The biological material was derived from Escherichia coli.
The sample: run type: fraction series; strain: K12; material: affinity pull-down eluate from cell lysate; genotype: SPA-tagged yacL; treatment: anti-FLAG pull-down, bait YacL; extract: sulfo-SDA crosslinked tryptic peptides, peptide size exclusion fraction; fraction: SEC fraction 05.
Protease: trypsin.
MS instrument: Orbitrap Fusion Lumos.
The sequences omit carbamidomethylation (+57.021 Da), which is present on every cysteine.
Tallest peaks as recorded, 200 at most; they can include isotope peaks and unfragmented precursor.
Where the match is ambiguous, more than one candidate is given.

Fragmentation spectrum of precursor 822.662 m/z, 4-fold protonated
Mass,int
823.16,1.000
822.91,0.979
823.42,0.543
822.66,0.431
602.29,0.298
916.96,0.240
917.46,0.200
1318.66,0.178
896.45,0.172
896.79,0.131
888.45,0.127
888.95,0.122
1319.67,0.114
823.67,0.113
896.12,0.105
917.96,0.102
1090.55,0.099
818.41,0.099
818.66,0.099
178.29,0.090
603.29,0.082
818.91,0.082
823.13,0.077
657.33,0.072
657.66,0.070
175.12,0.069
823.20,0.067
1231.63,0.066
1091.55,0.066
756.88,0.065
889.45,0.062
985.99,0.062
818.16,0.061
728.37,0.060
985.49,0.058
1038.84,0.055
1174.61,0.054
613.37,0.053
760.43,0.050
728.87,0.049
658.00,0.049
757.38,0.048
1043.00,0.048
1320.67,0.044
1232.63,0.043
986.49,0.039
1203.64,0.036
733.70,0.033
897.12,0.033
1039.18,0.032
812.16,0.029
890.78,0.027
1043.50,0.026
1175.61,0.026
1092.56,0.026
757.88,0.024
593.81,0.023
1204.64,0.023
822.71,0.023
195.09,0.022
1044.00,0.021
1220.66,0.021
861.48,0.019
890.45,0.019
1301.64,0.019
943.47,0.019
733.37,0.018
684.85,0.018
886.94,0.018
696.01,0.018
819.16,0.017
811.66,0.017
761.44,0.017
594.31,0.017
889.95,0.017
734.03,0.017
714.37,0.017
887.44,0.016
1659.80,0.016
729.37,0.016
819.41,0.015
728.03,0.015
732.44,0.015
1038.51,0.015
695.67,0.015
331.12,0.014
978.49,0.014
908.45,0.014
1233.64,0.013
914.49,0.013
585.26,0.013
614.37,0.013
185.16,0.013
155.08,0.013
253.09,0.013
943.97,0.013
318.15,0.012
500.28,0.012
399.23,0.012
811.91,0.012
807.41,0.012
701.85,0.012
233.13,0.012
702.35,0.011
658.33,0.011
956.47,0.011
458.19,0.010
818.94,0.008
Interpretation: RIETLFTNDLDHGPYISETLRVDPTNDR
Est. probability: 99%
Close rivals: none found
Elemental formula: C142H223N41O49
Calculated monoisotopic mass: 3286.6218 Da
Protein's organism: Escherichia coli
Precursor neutral mass: 3286.619 Da
Residues the ladder does not order: R1-E3, N8-D9, P14-Y15, S17-E18, T19-D23, P24-D27
Peak annotations: 175.12 y_1, 602.29 y_5, 593.81 y_10²⁺, 701.85 y_12²⁺, 888.45 y_15²⁺, 916.96 y_16²⁺, 985.49 y_17²⁺, 657.33 y_17³⁺, 1043.00 y_18²⁺, 695.67 y_18³⁺, 733.37 y_19³⁺, 399.23 b_3, 500.28 b_4, 613.37 b_5, 760.43 b_6, 861.48 b_7, 1090.55 b_9, 1203.64 b_10, 1318.66 b_11, 728.37 b_12²⁺, 756.88 b_13²⁺, 886.94 b_15²⁺, 943.47 b_16²⁺, 896.12 b_23³⁺, 1038.51 b_27³⁺, 585.26 y_5-NH3, 908.45 y_16-NH3²⁺, 1301.64 b_11-NH3, 978.49 b_17-NH3²⁺, 732.44 a_6, 818.16 parent-H2O⁴⁺, 818.41 parent-NH3⁴⁺, 822.66 parent⁴⁺, 155.08 int. GP, 195.09 int. HG, 253.09 int. DH, 318.15 int. GPY, 331.12 int. TND, 458.19 int. NDLD, 594.31 y_10²⁺ 13C, 603.29 y_5 13C, 614.37 b_5 13C, 657.66 y_17³⁺ 13C, 658.00 y_17³⁺ 13C2, 658.33 y_17³⁺ 13C3, 696.01 y_18³⁺ 13C, 702.35 y_12²⁺ 13C, 728.87 b_12²⁺ 13C, 729.37 b_12²⁺ 13C2, 733.70 y_19³⁺ 13C, 734.03 y_19³⁺ 13C2, 757.38 b_13²⁺ 13C, 757.88 b_13²⁺ 13C2, 761.44 b_6 13C, 818.66 parent-NH3⁴⁺ 13C, 818.91 parent-NH3⁴⁺ 13C2, 819.16 parent-NH3⁴⁺ 13C3, 822.91 parent⁴⁺ 13C, 823.16 parent⁴⁺ 13C2, 823.42 parent⁴⁺ 13C3, 887.44 b_15²⁺ 13C, 888.95 y_15²⁺ 13C, 889.45 y_15²⁺ 13C2, 889.95 y_15²⁺ 13C3, 896.45 b_23³⁺ 13C, 896.79 b_23³⁺ 13C2, 897.12 b_23³⁺ 13C3, 917.46 y_16²⁺ 13C, 917.96 y_16²⁺ 13C2, 943.97 b_16²⁺ 13C, 985.99 y_17²⁺ 13C, 986.49 y_17²⁺ 13C2, 1043.50 y_18²⁺ 13C, 1044.00 y_18²⁺ 13C2, 1091.55 b_9 13C, 1092.56 b_9 13C2, 1204.64 b_10 13C, 1319.67 b_11 13C, 1320.67 b_11 13C2